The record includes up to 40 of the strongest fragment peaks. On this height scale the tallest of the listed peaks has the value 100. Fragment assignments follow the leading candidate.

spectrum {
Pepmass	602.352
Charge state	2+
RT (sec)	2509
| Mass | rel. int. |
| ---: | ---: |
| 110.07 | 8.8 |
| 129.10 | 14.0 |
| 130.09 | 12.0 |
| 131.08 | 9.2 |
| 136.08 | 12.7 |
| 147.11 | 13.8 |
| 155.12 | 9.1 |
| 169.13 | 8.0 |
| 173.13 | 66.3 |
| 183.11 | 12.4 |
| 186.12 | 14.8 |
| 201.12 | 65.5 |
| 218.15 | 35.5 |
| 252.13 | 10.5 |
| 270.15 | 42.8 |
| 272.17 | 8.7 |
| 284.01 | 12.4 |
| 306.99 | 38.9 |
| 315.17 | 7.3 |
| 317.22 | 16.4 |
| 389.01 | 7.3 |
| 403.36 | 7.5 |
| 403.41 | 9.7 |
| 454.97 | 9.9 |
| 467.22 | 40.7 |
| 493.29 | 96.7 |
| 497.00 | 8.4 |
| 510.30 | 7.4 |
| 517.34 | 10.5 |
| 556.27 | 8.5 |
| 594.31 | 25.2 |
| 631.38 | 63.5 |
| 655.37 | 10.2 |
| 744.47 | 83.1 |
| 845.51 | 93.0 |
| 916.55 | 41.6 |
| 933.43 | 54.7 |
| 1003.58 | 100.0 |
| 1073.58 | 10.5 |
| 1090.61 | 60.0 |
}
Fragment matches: 147.11 -> y(1) | 218.15 -> y(2) | 317.22 -> y(3) | 517.34 -> y(5) | 631.38 -> y(6) | 744.47 -> y(7) | 845.51 -> y(8) | 916.55 -> y(9) | 1003.58 -> y(10) | 1090.61 -> y(11) | 201.12 -> b(2) | 129.10 -> y(1)-H2O | 130.09 -> y(1)-NH3 | 493.29 -> y(10)-H2O²⁺ | 1073.58 -> y(11)-NH3 | 183.11 -> b(2)-H2O | 270.15 -> b(3)-H2O | 173.13 -> a(2)
Leading candidate: LSSATLNSIVAK
Certainty: 0.99
PTMs: none
Elemental formula: C52H94N14O18
Intensity explained: 72%
Protein's organism: Homo sapiens
Precursor neutral mass: 1202.689 Da

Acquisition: This one is from Homo sapiens. The fragmentation method was HCD.